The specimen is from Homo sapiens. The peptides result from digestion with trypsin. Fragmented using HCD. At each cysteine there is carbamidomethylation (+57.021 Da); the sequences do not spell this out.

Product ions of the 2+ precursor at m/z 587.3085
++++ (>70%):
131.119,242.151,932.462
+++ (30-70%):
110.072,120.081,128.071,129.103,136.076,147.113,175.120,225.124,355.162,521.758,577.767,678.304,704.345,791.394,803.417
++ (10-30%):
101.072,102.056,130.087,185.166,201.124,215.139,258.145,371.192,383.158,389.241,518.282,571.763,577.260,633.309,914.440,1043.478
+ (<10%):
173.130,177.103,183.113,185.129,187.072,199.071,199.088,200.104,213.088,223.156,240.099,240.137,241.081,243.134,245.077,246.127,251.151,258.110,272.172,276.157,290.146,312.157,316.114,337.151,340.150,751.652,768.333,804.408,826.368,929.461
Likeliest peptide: IQEVADELQ[+0.9840]K
Conf.: high
Also possible: n/a
Theoretical neutral mass: 1172.5925 Da | Explained intensity: 45% | Cleavages seen: 8 of 9 | Taxon: Homo sapiens | Observed mass: 1172.602 Da
Annotation: [(932.462, "y8+"), (242.151, "b2+"), (704.345, "y6+"), (803.417, "y7+"), (147.113, "y1+"), (129.103, "y1-H2O+"), (521.758, "y9-H2O++"), (225.124, "b2-NH3+"), (518.282, "y4+"), (102.056, "imm E"), (1043.478, "y9-NH3+"), (371.192, "b3+"), (130.087, "y1-NH3+"), (633.309, "y5+"), (101.072, "imm Q"), (914.440, "y8-H2O+"), (389.241, "y3+"), (258.145, "y2-H2O+"), (276.157, "y2+"), (316.114, "int. ADE"), (768.333, "b7-NH3+")]